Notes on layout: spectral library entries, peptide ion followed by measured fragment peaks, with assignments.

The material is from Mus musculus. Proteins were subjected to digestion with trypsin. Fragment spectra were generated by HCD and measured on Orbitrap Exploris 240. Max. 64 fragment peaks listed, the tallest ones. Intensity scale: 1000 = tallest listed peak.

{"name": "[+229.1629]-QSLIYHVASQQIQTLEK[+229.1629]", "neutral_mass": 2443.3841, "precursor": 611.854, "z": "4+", "mass": [110.071, 120.081, 136.076, 187.144, 195.076, 197.128, 212.103, 213.087, 215.139, 216.098, 230.170, 242.150, 273.134, 280.166, 301.129, 308.159, 357.066, 358.228, 376.275, 400.197, 406.247, 415.252, 445.260, 472.281, 473.291, 486.279, 487.308, 505.318, 521.816, 530.348, 535.813, 558.344, 571.331, 572.361, 605.842, 614.354, 614.848, 618.401, 623.360, 623.862, 655.874, 664.880, 669.871, 671.428, 678.876, 687.390, 701.438, 719.449, 720.909, 728.907, 734.398, 742.905, 799.453, 806.500, 812.471, 829.497, 830.482, 834.491, 847.508, 943.557, 971.550, 1070.622, 1141.660, 1142.649], "rel_int": [753, 72, 190, 129, 38, 71, 79, 45, 56, 55, 314, 41, 37, 42, 36, 36, 35, 47, 600, 42, 42, 58, 115, 132, 50, 904, 114, 1000, 72, 39, 605, 269, 637, 44, 367, 83, 291, 416, 204, 210, 46, 57, 303, 440, 282, 260, 42, 617, 44, 97, 73, 440, 44, 38, 75, 107, 168, 782, 222, 54, 205, 75, 40, 39], "annotation": ["immonium H", "", "immonium Y", "internal TL-CO", "", "internal TL-H2O", "", "", "internal TL", "internal SQ", "cleaved tag", "internal QI", "internal YH-CO", "", "internal YH", "", "", "b1", "y1", "internal YHV", "", "y5-H2O(2+)", "b2", "y6-NH3(2+)", "", "b6(2+)", "y2-H2O", "y2", "", "a3", "b7(2+)", "b3", "b8(2+)", "", "b9-H2O(2+)", "", "b9(2+)", "y3", "", "", "", "", "b10-H2O(2+)", "b4", "b10(2+)", "", "y4-H2O", "y4", "", "y11-NH3(2+)", "b11-NH3(2+)", "b11(2+)", "b12(2+)", "a5", "", "y5-H2O", "y5-NH3", "b5", "y5", "y6-NH3", "b6", "b7", "b8", ""]}
Confidence: very strong, 99%

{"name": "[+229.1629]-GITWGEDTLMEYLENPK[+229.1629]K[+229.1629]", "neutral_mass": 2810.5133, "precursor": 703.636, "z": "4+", "mass": [120.081, 136.076, 159.091, 169.133, 187.071, 187.144, 199.071, 217.082, 217.137, 227.066, 230.169, 233.095, 249.160, 261.090, 265.118, 293.113, 302.098, 328.114, 372.280, 376.275, 385.135, 400.275, 415.797, 424.153, 437.237, 472.818, 483.313, 501.323, 528.335, 536.269, 537.339, 545.274, 578.813, 592.811, 593.881, 615.365, 659.407, 669.392, 672.462, 675.414, 675.468, 676.468, 687.404, 730.928, 739.934, 744.424, 796.943, 805.454, 830.586, 845.471, 861.996, 873.467, 944.630, 988.493, 1045.512, 1061.546, 1071.530, 1073.672, 1089.541, 1192.695, 1202.625, 1452.779, 1455.785, 1462.705], "rel_int": [73, 331, 170, 83, 278, 75, 134, 145, 83, 82, 346, 105, 93, 302, 103, 98, 151, 78, 78, 266, 86, 295, 959, 162, 74, 704, 99, 636, 101, 170, 904, 360, 128, 115, 877, 148, 162, 95, 136, 967, 87, 96, 641, 188, 913, 667, 78, 1000, 397, 131, 165, 557, 199, 761, 157, 95, 611, 148, 669, 79, 283, 110, 80, 81], "annotation": ["", "immonium Y", "immonium W", "", "internal GE", "", "internal DT-H2O", "internal DT", "", "", "cleaved tag", "internal ME-CO", "", "internal ME", "internal EY-CO", "internal EY", "internal GED", "", "a2", "y1", "", "b2", "y3(2+)", "internal MEY", "", "y4(2+)", "b3-H2O", "b3", "y5-H2O(2+)", "", "y5(2+)", "", "", "", "y6(2+)", "", "a4", "b4-H2O", "", "y7(2+)", "", "", "b4", "y8-H2O(2+)", "y8(2+)", "b5", "y9-NH3(2+)", "y9(2+)", "y3", "a6", "y10(2+)", "b6", "y4", "b7", "", "a8", "b8-H2O", "y5", "b8", "", "b9", "", "", "b11"]}
Confidence: very strong, 99%

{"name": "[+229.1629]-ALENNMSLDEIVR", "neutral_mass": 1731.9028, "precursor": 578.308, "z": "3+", "mass": [110.071, 120.081, 136.076, 158.092, 159.092, 173.128, 175.119, 201.123, 230.170, 245.076, 257.161, 273.212, 274.187, 301.207, 316.150, 323.098, 358.161, 376.275, 377.700, 386.213, 386.261, 386.296, 387.271, 414.291, 445.193, 447.313, 456.925, 457.260, 460.923, 474.294, 486.736, 487.307, 498.303, 505.317, 515.337, 516.313, 543.333, 560.360, 562.353, 587.378, 602.371, 629.382, 631.340, 649.387, 654.407, 657.376, 658.426, 674.403, 705.379, 726.397, 743.424, 744.424, 754.392, 771.418, 773.441, 780.406, 797.435, 831.456, 866.435, 902.460, 944.474, 962.496, 971.479, 972.472], "rel_int": [118, 122, 64, 67, 118, 134, 407, 77, 375, 140, 123, 57, 104, 269, 53, 57, 129, 324, 48, 48, 48, 73, 184, 495, 106, 56, 46, 50, 46, 92, 48, 58, 55, 48, 95, 443, 544, 56, 75, 113, 97, 75, 550, 99, 72, 763, 50, 57, 60, 58, 209, 501, 178, 797, 99, 63, 140, 1000, 94, 48, 49, 130, 47, 59], "annotation": ["", "", "", "y1-NH3", "", "internal SL-CO", "y1", "internal SL", "cleaved tag", "internal DE", "y2-NH3", "a1", "y2", "b1", "internal SLD", "", "internal LDE", "", "", "", "", "a2", "y3", "b2", "internal SLDE", "", "", "", "", "", "", "", "y4-H2O", "", "a3", "y4", "b3", "", "", "", "", "a4", "y5", "", "", "b4", "", "", "", "", "a5", "y6", "b5-NH3", "b5", "", "", "", "y7", "", "b6", "", "y8", "b7-H2O", "b7-NH3"]}
Confidence: very strong, 99%

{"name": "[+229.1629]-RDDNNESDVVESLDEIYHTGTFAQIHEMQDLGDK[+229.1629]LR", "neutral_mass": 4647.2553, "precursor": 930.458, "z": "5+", "mass": [110.071, 120.081, 136.076, 159.092, 175.119, 183.149, 230.170, 239.114, 245.077, 301.130, 308.666, 323.234, 376.275, 465.800, 473.232, 473.329, 487.230, 588.259, 637.793, 645.463, 652.861, 687.327, 751.848, 785.914, 786.361, 795.365, 803.413, 809.417, 842.452, 843.405, 886.499, 899.510, 906.485, 909.420, 926.853, 927.055, 927.256, 927.456, 927.656, 927.855, 942.007, 942.502, 944.819, 959.947, 972.588, 973.942, 983.495, 1015.540, 1030.483, 1049.869, 1066.063, 1086.559, 1094.570, 1112.014, 1112.515, 1136.584, 1145.097, 1175.510, 1204.634, 1213.624, 1295.151, 1304.728, 1433.775, 1570.823], "rel_int": [767, 173, 307, 75, 163, 145, 181, 63, 63, 84, 185, 143, 121, 228, 90, 65, 141, 1000, 389, 133, 92, 348, 296, 190, 153, 178, 108, 101, 128, 72, 114, 66, 67, 511, 111, 175, 154, 232, 129, 138, 79, 140, 70, 86, 66, 581, 66, 97, 236, 66, 99, 77, 366, 114, 186, 102, 396, 124, 65, 256, 102, 89, 71, 76], "annotation": ["immonium H", "immonium F", "immonium Y", "", "y1", "", "cleaved tag", "internal HT", "internal DE", "internal YH", "b3(2+)", "y3(2+)", "", "y6(2+)", "", "", "b6(2+)", "b8(2+)", "b9(2+)", "y3", "y9(2+)", "b10(2+)", "b11(2+)", "y11(2+)", "b12-H2O(2+)", "b12(2+)", "", "y19(3+)", "y12(2+)", "", "", "", "y13(2+)", "b14(2+)", "parent-H2O(5+)", "parent-NH3(5+)", "parent-NH3(5+) isotope", "parent-NH3(5+) 2nd isotope", "parent-NH3(5+) 3rd isotope", "", "y14(2+)", "y14(2+) isotope", "", "", "", "b15(2+)", "", "y15(2+)", "b16(2+)", "", "y16(2+)", "", "y17(2+)", "b17(2+)", "b17(2+) isotope", "y18-NH3(2+)", "y18(2+)", "b8", "", "y19(2+)", "y20(2+)", "y9", "", "y11"]}
Confidence: very strong, 99%